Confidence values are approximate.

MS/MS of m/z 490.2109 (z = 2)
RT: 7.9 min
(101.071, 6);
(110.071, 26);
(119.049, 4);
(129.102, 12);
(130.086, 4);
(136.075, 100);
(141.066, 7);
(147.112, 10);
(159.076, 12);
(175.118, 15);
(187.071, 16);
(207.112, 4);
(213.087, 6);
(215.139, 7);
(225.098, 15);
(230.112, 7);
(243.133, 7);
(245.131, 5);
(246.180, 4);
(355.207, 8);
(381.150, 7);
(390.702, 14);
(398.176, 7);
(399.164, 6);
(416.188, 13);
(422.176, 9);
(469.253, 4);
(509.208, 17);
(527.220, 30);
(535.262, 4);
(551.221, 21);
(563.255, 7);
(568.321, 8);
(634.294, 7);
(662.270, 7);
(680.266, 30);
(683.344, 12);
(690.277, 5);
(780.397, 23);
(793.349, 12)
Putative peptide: GEIEESC[+57.0215]R (near certain)
Modifications: carbamidomethylation on C7
Elemental formula: C37H62N12O17S
Error: -0.4 ppm
Backbone bonds with an ion: 5 of 7
Protein match: Probable alpha,alpha-trehalose-phosphate synthase [UDP-forming] 7 (TPS7, Q9LMI0)
Residues: 389-396
Taxon: Arabidopsis thaliana
Order not shown by the fragments: G1-E2, S6-C7
Fragment matches: 159.08: a2 | 175.12: y1 | 187.07: b2 | 422.18: y3 | 551.22: y4 | 680.27: y5 | 793.35: y6

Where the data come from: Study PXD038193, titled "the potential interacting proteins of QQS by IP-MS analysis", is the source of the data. Sample species: Arabidopsis thaliana. Sample conditions: material: anthers; time: flower stage 12-15; genotype: QQS overexpression (35S:QQS-Flag); extract: anti-FLAG immunoprecipitation. The peptides result from digestion with trypsin. MS instrument: LTQ | fragmentation: HCD.